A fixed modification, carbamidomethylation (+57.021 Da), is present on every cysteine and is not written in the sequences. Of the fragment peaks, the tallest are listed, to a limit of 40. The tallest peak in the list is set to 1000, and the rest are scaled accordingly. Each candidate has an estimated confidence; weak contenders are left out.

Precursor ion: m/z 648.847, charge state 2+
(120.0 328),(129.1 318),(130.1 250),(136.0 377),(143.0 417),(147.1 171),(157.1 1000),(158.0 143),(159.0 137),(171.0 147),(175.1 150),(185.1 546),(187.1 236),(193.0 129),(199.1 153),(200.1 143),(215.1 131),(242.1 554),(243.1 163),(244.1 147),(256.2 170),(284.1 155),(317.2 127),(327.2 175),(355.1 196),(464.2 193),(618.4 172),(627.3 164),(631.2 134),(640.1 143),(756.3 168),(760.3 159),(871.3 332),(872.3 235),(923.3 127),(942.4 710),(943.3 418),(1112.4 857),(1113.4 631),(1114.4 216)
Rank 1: AIGLADEYFGIK - 99%
PTMs: none
Monoisotopic mass: 1295.6762 Da
Explained intensity: 67%
Cleavages seen: 9 of 11
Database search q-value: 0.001
Protein match: Eukaryotic translation initiation factor 4 gamma 2 (A0A913Y3F8)
Residues: 310-321
Measured neutral mass: 1295.679 Da
Fragment assignments: 157.1 a2; 1112.4 y10; 942.4 y8; 1113.4 y10 isotope; 242.1 b3; 185.1 b2; 943.3 y8 isotope; 136.0 immonium Y; 871.3 y7; 120.0 immonium F; 129.1 y1-18; 872.3 y7 isotope; 355.1 b4; 464.2 y4; 327.2 a4; 147.1 y1; 756.3 y6; 627.3 y5; 317.2 y3

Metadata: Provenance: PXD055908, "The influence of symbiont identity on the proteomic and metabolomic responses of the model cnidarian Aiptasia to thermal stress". The sample was taken from Exaiptasia diaphana. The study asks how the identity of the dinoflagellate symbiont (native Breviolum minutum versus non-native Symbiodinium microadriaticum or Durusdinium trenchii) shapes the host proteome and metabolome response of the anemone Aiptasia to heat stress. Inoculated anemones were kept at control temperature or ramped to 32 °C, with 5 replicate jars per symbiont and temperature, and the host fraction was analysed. Sample details: material: host tissue fraction (symbionts removed). Cleaved with trypsin. Fragment spectra were generated by HCD and measured on Orbitrap Fusion Lumos. The fragment scans are low resolution (about ±0.5 m/z).